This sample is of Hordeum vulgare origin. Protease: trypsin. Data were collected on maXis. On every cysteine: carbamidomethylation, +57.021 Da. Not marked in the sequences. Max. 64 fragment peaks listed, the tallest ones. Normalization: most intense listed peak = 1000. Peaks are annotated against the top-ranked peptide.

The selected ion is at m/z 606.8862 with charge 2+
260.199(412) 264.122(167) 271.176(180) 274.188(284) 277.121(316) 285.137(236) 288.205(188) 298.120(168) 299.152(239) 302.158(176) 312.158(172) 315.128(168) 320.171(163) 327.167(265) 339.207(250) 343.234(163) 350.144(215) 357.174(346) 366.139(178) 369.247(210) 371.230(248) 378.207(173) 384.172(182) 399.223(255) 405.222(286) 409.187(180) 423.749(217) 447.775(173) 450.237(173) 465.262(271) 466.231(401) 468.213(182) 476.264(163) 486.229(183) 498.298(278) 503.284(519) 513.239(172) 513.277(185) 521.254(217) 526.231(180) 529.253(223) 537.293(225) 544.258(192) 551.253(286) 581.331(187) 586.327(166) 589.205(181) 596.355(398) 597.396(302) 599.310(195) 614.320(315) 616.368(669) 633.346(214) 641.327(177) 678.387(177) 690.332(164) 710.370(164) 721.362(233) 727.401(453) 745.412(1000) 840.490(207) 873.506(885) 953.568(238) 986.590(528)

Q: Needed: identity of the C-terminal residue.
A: Lysine, symbol K.

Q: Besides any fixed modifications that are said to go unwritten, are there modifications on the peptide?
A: No.

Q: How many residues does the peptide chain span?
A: 10 residues.

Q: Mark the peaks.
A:
- y(6), 745.412
- y(7), 873.506
- y(5), 616.368
- y(8), 986.590
- y(4), 503.284
- y(6)-H2O, 727.401
- y(2), 260.199
- b(5), 597.396
- y(3)-H2O, 371.230
- b(8), 953.568

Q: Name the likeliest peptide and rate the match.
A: LLIKEINELK (0.99)

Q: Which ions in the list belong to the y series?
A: y2, y4, y5, y6, y7 and y8.